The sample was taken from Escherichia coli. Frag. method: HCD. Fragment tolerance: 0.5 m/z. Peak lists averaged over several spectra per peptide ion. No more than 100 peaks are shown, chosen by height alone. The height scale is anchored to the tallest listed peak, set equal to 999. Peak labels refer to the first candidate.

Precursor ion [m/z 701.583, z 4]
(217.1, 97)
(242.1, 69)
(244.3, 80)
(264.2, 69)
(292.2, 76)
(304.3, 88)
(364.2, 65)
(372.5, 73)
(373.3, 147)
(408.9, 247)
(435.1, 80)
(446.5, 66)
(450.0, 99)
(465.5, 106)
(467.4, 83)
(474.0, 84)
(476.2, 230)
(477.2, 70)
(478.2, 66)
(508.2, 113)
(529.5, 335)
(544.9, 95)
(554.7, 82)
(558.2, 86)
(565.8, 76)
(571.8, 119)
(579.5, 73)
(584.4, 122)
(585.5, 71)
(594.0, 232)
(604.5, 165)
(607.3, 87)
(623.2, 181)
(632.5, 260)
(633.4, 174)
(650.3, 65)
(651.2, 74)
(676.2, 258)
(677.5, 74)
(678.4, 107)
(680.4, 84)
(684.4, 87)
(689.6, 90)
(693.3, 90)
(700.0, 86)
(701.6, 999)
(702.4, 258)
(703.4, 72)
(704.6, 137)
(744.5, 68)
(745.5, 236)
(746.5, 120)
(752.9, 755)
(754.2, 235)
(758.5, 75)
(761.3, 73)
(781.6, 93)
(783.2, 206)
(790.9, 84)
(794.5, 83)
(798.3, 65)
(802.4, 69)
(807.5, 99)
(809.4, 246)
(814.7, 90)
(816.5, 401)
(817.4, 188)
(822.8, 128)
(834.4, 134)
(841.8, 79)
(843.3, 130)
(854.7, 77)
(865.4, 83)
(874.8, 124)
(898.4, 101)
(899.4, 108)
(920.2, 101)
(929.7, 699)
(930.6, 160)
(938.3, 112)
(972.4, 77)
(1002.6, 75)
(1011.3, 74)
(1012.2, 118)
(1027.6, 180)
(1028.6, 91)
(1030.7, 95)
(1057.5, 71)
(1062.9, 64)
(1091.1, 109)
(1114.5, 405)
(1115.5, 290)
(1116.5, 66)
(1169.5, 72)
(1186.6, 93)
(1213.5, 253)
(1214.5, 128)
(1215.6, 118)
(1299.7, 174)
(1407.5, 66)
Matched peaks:
304.3	y2 +ER
476.2	y4 +TA
623.2	y5 +F
898.4	y7 +DC[Carbamidomethyl]
1027.6	y8 +E
1114.5	y9 +S
1213.5	y10 +V
676.2	y11^2 +H
1407.5	y12 +G
704.6	y12^2
752.9	y13^2 +P
809.4	y14^2 +L
938.3	y16^2 +QE
632.5	b5
745.5	b6 +L
373.3	b6^2
816.5	b7 +A
408.9	b7^2
929.7	b8 +L
465.5	b8^2
1057.5	b9 +Q
529.5	b9^2
1186.6	b10 +E
594.0	b10^2
1299.7	b11 +L
1011.3	b18^2
1091.1	b19^2 +C[Carbamidomethyl]
217.1	a2
746.5	b6 isotope
817.4	b7 isotope
930.6	b8 isotope
1028.6	y8 isotope
1115.5	y9 isotope
1214.5	y10 isotope
Best match: DELHHLALQELPGHVSEDC[Carbamidomethyl]FTAER
Reliability: 0.99
Modified residues: carbamidomethylation on C19; Theoretical neutral mass: 2802.3031 Da; Explained intensity: 50%; Protein's organism: Escherichia coli; Order not shown by the fragments: D1-H5, T21-A22, E23-R24